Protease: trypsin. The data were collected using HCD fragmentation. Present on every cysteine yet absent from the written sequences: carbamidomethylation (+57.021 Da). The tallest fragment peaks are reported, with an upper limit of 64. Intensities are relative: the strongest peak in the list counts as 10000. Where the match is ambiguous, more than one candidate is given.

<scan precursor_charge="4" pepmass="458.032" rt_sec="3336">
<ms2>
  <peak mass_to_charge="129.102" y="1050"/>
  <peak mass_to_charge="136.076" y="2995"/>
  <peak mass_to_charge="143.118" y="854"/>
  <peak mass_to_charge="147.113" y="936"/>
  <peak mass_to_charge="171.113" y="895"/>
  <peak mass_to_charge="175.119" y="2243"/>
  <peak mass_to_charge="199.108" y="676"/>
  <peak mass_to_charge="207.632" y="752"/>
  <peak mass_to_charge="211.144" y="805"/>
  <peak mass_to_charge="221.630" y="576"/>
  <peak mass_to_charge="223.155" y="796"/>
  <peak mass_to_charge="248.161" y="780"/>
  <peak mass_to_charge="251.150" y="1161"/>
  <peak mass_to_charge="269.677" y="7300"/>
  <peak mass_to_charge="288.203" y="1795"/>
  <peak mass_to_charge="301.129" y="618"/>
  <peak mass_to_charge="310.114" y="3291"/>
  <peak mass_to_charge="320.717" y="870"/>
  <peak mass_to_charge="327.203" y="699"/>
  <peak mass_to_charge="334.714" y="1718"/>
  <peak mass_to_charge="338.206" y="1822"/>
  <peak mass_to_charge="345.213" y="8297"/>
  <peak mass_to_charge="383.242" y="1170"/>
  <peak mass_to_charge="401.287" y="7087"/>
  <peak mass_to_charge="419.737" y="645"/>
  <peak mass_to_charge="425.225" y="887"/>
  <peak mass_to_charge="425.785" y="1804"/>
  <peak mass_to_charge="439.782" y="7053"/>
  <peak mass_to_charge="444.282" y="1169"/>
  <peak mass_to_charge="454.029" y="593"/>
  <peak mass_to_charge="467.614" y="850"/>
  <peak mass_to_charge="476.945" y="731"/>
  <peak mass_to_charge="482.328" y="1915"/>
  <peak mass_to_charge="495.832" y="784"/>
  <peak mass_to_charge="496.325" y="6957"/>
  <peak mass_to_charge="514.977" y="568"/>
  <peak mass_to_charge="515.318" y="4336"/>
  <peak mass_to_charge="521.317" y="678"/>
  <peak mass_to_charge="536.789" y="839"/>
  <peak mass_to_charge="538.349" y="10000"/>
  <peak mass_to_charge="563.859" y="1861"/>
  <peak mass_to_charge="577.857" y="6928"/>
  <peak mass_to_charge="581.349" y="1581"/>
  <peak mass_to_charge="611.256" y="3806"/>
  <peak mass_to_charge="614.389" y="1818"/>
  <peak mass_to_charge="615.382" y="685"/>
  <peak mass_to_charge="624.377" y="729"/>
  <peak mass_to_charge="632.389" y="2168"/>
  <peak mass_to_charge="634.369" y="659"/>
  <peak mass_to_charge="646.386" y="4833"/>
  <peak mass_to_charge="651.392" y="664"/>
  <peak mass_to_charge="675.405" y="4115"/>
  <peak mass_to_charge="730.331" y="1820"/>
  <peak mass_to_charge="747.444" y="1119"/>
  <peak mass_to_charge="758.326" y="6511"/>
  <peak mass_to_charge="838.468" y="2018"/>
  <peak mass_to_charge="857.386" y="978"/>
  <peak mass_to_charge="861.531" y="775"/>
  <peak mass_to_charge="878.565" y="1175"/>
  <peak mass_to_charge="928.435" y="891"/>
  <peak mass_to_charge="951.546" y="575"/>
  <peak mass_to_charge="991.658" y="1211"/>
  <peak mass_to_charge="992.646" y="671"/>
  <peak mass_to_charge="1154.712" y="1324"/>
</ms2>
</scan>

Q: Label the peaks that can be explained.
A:
175.12 → y1
288.20 → y2
401.29 → y3
538.35 → y4
269.68 → y4(2+)
675.41 → y5
338.21 → y5(2+)
838.47 → y6
419.74 → y6(2+)
951.55 → y7
581.35 → y9(2+)
221.63 → b3(2+)
334.71 → b5(2+)
383.24 → b6(2+)
878.57 → b7
439.78 → b7(2+)
496.33 → b8(2+)
1154.71 → b9
577.86 → b9(2+)
646.39 → b10(2+)
476.95 → b11(3+)
521.32 → y4-NH3
425.23 → b3-NH3
651.39 → b5-NH3
861.53 → b7-NH3
211.14 → internal LP
223.16 → internal HL-CO
251.15 → internal HL
301.13 → internal YH
136.08 → Y immonium

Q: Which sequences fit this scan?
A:
* RRELLPLIYHHLLR, probability 0.99

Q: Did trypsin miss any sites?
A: Yes, 2; the enzyme did not cut after R1 and R2.

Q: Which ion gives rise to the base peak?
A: Ion: y4. m/z: 538.349. Corresponds to the last 4 residues (HLLR), charge 1+.